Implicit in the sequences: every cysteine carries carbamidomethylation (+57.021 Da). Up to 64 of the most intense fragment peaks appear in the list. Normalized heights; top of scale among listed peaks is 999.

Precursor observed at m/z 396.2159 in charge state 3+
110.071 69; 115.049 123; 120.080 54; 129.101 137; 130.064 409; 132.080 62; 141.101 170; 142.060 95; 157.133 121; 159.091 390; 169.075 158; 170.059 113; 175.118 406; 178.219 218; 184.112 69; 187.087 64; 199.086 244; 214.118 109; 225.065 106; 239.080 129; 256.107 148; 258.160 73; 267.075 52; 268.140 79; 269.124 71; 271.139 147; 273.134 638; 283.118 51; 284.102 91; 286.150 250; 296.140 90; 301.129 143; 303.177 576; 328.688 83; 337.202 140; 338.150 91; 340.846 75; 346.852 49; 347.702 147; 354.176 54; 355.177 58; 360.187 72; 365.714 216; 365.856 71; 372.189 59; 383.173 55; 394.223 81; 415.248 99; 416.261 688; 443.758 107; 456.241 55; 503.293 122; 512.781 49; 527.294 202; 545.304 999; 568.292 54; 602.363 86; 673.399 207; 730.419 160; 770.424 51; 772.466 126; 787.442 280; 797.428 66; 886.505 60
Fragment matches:
175.118: y1+ +R
303.177: y2+ +Q
416.261: y3+ +L
545.304: y4+ +E
787.442: y5+ +K[GG]
394.223: y5++
886.505: y6+ +V
443.758: y6++
301.129: b2+ +NW
286.150: y2-NH3+
527.294: y4-H2O+
283.118: b2-H2O+
284.102: b2-NH3+
383.173: b3-NH3+
273.134: a2+
354.176: int K[GG]E-H2O
372.189: int K[GG]E
159.091: Imm-W
Putative IDs:
* NWVK[GG]ELQR [firm, 99%]
Modifications: a diglycine remnant of ubiquitin on K4; Formula: C52H83N17O15; Precursor mass error: +0.3 ppm; Bond coverage: 6 of 7; Precursor neutral mass: 1185.626 Da

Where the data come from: The sample was sourced from Homo sapiens. The sample: strain: HEK293T; material: cells; genotype: mysterin RZ finger mutant (H4509A) overexpression; extract: K-ε-GG ubiquitin remnant peptide enrichment. Protease for the digest: trypsin. The peptide ions were fragmented by HCD; the mass spectrometer was Orbitrap Fusion Lumos.